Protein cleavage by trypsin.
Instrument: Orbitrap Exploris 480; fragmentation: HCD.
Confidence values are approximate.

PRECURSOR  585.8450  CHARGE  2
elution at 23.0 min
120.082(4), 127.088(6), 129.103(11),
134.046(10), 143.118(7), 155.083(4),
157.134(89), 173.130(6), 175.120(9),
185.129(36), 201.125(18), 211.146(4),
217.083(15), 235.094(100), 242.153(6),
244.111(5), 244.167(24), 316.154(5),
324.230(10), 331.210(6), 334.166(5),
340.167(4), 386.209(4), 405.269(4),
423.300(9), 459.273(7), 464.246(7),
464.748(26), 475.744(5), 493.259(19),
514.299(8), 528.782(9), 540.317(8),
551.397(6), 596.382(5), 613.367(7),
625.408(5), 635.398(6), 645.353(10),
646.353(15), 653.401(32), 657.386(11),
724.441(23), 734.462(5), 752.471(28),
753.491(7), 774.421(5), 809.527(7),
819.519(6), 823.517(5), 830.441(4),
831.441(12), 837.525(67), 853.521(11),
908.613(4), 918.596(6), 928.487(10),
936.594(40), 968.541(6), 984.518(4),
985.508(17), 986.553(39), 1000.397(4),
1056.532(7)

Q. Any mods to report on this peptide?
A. None.

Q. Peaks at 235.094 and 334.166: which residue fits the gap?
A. Delta = 99.072; match: valine (V) (residue mass 99.068).

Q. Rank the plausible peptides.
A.
* ALGGSKPLIVTD	99%

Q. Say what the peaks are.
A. 134.046: y1, 157.134: a2, 173.130: int. VT-CO, 185.129: b2, 201.125: int. VT, 211.146: int. PL, 217.083: y2-H2O, 235.094: y2, 242.153: b3, 316.154: y3-H2O, 324.230: int. PLI, 334.166: y3, 386.209: b5, 423.300: int. PLIV, 514.299: b6, 657.386: y6, 724.441: b8, 809.527: a9, 819.519: b9-H2O, 837.525: b9, 936.594: b10, 968.541: y10-H2O, 986.553: y10